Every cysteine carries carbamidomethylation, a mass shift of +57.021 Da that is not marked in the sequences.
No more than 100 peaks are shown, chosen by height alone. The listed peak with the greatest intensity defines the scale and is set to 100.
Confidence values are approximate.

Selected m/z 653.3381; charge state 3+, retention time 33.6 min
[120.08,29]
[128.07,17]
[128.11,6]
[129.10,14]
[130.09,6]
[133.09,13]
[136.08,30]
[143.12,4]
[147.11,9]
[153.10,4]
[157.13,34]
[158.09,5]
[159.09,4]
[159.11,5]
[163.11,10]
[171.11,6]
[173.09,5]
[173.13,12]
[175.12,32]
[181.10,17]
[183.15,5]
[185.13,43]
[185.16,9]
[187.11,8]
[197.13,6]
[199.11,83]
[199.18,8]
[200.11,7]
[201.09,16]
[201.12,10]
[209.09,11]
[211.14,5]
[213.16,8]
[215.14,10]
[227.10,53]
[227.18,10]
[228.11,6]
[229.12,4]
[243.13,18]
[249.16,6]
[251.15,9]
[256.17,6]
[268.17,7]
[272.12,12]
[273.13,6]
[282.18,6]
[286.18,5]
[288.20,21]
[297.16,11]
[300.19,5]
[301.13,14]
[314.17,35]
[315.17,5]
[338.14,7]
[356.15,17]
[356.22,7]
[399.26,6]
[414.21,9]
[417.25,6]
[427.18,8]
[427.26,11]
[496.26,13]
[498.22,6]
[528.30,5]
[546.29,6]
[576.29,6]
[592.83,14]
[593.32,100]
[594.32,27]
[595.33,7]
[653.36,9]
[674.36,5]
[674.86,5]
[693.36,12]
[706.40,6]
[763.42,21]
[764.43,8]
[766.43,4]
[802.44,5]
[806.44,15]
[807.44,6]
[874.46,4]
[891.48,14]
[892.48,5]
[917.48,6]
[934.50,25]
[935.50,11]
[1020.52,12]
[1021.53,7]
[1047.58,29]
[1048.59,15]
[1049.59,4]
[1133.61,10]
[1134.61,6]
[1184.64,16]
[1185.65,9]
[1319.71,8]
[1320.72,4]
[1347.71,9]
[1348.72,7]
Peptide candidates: {"(+26)-EAEAAIYHLQLFEELR": "high"}
Modifications: an acetaldehyde adduct on the N-terminus
Theoretical neutral mass: 1956.9945 Da
Error: -1.0 ppm
Share of listed intensity explained: 44%
Backbone bonds with an ion: 14 of 15
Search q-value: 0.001
Protein's organism: Homo sapiens
Observed mass: 1956.992 Da
Order not shown by the fragments: E1-A2
Marked peaks: 120.08 immonium F, 128.07 a1+, 136.08 immonium Y, 158.09 y1-NH3+, 175.12 y1+, 199.11 a2+, 200.11 a2+ isotope, 209.09 b2-H2O+, 227.10 b2+, 228.11 b2+ isotope, 256.17 internal-AAI, 272.12 internal-AEA, 288.20 y2+, 338.14 b3-H2O+, 356.15 b3+, 414.21 internal-IYH, 417.25 y3+, 427.18 b4+, 498.22 b5+, 546.29 y4+, 592.83 y9++, 674.36 y10++, 674.86 y10++ isotope, 693.36 y5+, 806.44 y6+, 807.44 y6+ isotope, 917.48 y7-NH3+, 934.50 y7+, 935.50 y7+ isotope, 1047.58 y8+, 1048.59 y8+ isotope, 1049.59 y8+ 2nd isotope, 1184.64 y9+, 1185.65 y9+ isotope, 1347.71 y10+, 1348.72 y10+ isotope

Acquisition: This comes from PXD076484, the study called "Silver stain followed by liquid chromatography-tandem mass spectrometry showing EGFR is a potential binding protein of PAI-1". The sample was taken from Homo sapiens. Recorded for this sample: strain: Panc-1; material: pancreatic ductal adenocarcinoma cells; treatment: pull-down with bait Flag-PAI-1; extract: anti-Flag immunoprecipitate. Protein cleavage by trypsin. Instrument = Q Exactive Plus; fragmentation = HCD.